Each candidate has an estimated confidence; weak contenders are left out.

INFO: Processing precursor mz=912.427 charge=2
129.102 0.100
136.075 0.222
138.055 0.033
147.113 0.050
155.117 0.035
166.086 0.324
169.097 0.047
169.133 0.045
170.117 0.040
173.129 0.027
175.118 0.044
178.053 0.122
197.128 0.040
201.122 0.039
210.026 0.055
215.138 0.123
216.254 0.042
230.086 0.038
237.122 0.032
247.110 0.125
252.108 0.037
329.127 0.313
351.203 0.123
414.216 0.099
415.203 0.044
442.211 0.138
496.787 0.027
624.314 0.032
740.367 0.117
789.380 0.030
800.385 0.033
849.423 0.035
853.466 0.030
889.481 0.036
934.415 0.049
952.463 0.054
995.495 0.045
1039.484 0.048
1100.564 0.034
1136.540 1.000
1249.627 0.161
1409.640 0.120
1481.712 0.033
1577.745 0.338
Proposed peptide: VM[Oxidation]PAC[Carbamidomethyl]LPSPDYMVTAR
How sure: confident
PTMs: oxidation on M2 and carbamidomethylation on C5
Intensity explained: 66%
Cleavages seen: 8 of 15
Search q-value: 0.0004
Organism: Homo sapiens
Peak identities: 1136.540 y10+, 1577.745 y14+, 329.127 internal-PAC[Carbamidomethyl], 136.075 imm(Y), 1249.627 y11+, 442.211 internal-PAC[Carbamidomethyl]L, 247.110 b2+, 351.203 b4-CH4SO+, 1409.640 y12+, 740.367 y6+, 952.463 y8+, 1039.484 y9+, 169.097 internal-PA, 175.118 y1+, 415.203 b4+, 201.122 internal-VT, 624.314 b6-CH4SO+, 789.380 y14++, 173.129 internal-VT-CO

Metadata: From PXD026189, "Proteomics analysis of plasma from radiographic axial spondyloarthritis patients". Origin (species): Homo sapiens. Sample conditions: material: depleted plasma; time: baseline; treatment: none (pre-treatment); clinical group: axial spondyloarthritis, non-responder. Protease: trypsin. Source instrument: Q Exactive HF.